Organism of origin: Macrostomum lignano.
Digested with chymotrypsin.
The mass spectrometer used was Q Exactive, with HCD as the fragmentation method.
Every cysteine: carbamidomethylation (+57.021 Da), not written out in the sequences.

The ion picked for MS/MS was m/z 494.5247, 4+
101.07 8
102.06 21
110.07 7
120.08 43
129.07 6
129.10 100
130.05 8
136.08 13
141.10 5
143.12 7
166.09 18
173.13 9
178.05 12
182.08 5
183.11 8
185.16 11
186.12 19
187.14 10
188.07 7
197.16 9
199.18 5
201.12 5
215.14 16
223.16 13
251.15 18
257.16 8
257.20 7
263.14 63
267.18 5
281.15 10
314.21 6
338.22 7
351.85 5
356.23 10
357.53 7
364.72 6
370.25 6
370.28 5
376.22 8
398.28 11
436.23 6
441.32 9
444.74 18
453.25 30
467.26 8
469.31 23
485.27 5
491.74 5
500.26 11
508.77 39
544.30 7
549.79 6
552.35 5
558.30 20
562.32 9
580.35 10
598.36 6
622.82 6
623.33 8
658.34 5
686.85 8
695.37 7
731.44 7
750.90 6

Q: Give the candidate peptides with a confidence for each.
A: KKKTNQCQVEAGKVLPF (prob. 0.99)

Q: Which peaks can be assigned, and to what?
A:
129.10 → b2++
263.14 → y2
120.08 → immonium F
508.77 → b8++
469.31 → b4-NH3
102.06 → immonium E
558.30 → b9++
186.12 → internal GK
166.09 → y1
444.74 → b7++
398.28 → internal GKVL
500.26 → b8-NH3++
356.23 → internal AGKV
623.33 → b10++ isotope
686.85 → b12++
101.07 → immonium Q
257.16 → internal AGK
376.22 → y3
731.44 → y7
257.20 → b2
750.90 → b13++
622.82 → b10++
364.72 → b6++
436.23 → b7-NH3++
129.07 → internal AG
549.79 → b9-NH3++
658.34 → b11++

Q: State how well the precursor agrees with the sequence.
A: Calculated m/z: 494.5253; error: -1.2 ppm.

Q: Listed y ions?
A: y1, y2, y3 and y7.

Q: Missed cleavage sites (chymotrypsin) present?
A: The peptide contains none.